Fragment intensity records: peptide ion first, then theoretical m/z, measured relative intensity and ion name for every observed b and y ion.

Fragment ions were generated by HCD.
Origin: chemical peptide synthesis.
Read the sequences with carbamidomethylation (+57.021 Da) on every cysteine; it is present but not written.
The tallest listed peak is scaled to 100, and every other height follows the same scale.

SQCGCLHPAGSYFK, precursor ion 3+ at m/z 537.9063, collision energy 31
147.113 [12] <y1>
216.098 [34] <b2>
294.181 [10] <y2>
376.129 [5] <b3>
385.198 [11] <y7++>
453.727 [6] <y8++>
457.245 [3] <y3>
470.692 [1] <b8++>
510.269 [3] <y9++>
544.277 [1] <y4>
590.284 [8] <y10++>
601.298 [6] <y5>
618.795 [45] <y11++>
672.335 [7] <y6>
698.810 [100] <y12++>
769.388 [70] <y7>
906.447 [12] <y8>
940.376 [3] <b8>
1019.531 [4] <y9>
1179.562 [1] <y10>

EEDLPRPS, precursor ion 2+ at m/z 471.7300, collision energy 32
203.103 [8] <y2>
228.632 [4] <y4++>
259.092 [2] <b2>
359.204 [6] <y3>
374.119 [3] <b3>
456.257 [100] <y4>
569.341 [14] <y5>
684.367 [26] <y6>
813.410 [3] <y7>

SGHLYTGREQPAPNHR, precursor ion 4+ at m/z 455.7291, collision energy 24
175.119 [1] <y1>
262.140 [8] <y4++>
282.120 [2] <b3>
312.178 [1] <y2>
377.184 [8] <b10+++>
395.204 [2] <b4>
409.535 [2] <b11+++>
426.221 [4] <y3>
433.214 [2] <b12+++>
523.274 [64] <y4>
559.285 [1] <y14+++>
565.273 [100] <b10++>
613.799 [2] <b11++>
631.821 [1] <y11++>
649.318 [7] <b12++>

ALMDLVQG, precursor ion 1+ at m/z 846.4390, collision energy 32
185.128 [37] <b2>
204.098 [19] <y2>
303.166 [9] <y3>
316.169 [9] <b3>
416.250 [2] <y4>
431.196 [100] <b4>
544.280 [43] <b5>
643.348 [12] <b6>
771.407 [2] <b7>

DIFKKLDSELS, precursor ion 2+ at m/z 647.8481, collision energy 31
106.050 [12] <y1>
219.134 [61] <y2>
229.118 [100] <b2>
376.187 [15] <b3>
430.747 [9] <b7++>
435.209 [3] <y4>
460.258 [3] <y8++>
504.282 [3] <b4>
533.793 [39] <y9++>
538.785 [52] <b9++>
590.335 [15] <y10++>
595.327 [73] <b10++>
632.377 [21] <b5>
745.461 [24] <b6>
791.415 [21] <y7>
860.488 [27] <b7>
919.509 [24] <y8>
947.520 [9] <b8>
1066.578 [33] <y9>
1076.562 [48] <b9>

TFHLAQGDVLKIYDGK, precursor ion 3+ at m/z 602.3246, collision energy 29
147.113 [14] <y1>
204.134 [100] <y2>
249.123 [10] <b2>
319.161 [12] <y3>
362.205 [10] <y6++>
386.182 [62] <b3>
418.747 [7] <y7++>
435.709 [7] <b8++>
468.282 [12] <y8++>
482.225 [21] <y4>
485.243 [5] <b9++>
499.266 [17] <b4>
525.795 [7] <y9++>
554.306 [10] <y10++>
570.303 [14] <b5>
595.309 [40] <y5>
605.833 [2] <b11++>
618.335 [17] <y11++>
653.854 [50] <y12++>
662.375 [7] <b12++>
698.362 [7] <b6>
710.396 [48] <y13++>
723.404 [33] <y6>
743.906 [5] <b13++>
755.383 [5] <b7>
778.925 [48] <y14++>
801.420 [24] <b14++>
836.488 [21] <y7>
870.410 [24] <b8>
935.556 [5] <y8>
969.479 [19] <b9>
1050.583 [5] <y9>
1082.563 [12] <b10>
1107.604 [12] <y10>
1306.700 [5] <y12>

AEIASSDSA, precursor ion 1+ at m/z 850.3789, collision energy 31
177.087 [16] <y2>
201.087 [98] <b2>
292.114 [10] <y3>
314.171 [100] <b3>
385.208 [44] <b4>
466.178 [13] <y5>
472.240 [9] <b5>
537.215 [8] <y6>
674.299 [6] <b7>

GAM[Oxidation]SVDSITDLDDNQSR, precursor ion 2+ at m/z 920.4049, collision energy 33
129.066 [3] <b2>
175.119 [10] <y1>
262.151 [6] <y2>
276.101 [24] <b3>
363.133 [16] <b4>
390.210 [5] <y3>
462.202 [4] <b5>
504.252 [34] <y4>
577.229 [4] <b6>
619.279 [33] <y5>
734.306 [30] <y6>
847.390 [39] <y7>
962.417 [31] <y8>
1063.465 [100] <y9>
1176.549 [23] <y10>
1263.581 [48] <y11>
1378.608 [84] <y12>
1477.677 [12] <y13>
1564.708 [21] <y14>

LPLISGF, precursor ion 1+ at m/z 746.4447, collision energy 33
166.086 [3] <y1>
211.144 [74] <b2>
223.108 [5] <y2>
310.140 [8] <y3>
324.228 [100] <b3>
423.224 [6] <y4>
437.312 [22] <b4>
524.344 [9] <b5>
581.366 [3] <b6>
633.361 [18] <y6>

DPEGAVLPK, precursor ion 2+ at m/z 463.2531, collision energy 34
147.113 [25] <y1>
213.087 [25] <b2>
244.166 [100] <y2>
342.130 [9] <b3>
357.250 [18] <y3>
399.151 [3] <b4>
405.740 [39] <y8++>
456.318 [6] <y4>
470.188 [8] <b5>
527.355 [4] <y5>
569.257 [6] <b6>
584.377 [26] <y6>
682.341 [2] <b7>
713.419 [17] <y7>